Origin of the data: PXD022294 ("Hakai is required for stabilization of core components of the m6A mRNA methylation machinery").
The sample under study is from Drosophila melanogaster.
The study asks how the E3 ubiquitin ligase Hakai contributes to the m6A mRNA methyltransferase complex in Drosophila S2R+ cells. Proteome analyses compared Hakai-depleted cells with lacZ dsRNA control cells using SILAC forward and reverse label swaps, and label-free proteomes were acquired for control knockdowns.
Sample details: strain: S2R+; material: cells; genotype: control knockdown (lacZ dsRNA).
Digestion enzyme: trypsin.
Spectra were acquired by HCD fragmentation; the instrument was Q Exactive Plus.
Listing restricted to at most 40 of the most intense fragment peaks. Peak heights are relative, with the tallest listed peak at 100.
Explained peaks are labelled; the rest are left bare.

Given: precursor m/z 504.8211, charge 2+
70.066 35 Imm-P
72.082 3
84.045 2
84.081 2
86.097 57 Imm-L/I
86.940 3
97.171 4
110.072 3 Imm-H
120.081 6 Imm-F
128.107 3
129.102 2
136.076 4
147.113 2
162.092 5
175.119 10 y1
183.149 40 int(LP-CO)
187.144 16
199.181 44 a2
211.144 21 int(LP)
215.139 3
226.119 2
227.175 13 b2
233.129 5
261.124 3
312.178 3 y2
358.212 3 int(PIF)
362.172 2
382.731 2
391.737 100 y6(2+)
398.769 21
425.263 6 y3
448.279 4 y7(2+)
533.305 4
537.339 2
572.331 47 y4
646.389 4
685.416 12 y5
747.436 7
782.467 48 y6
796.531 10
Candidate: LLPIFLHR (99%)
Mass error: -0.4 ppm; Cleavages seen: 7 of 7; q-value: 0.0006; From protein: LP02352p (Dmel\CG18596, Q9VD22); Position in protein: 476-483; Neutral mass: 1007.628 Da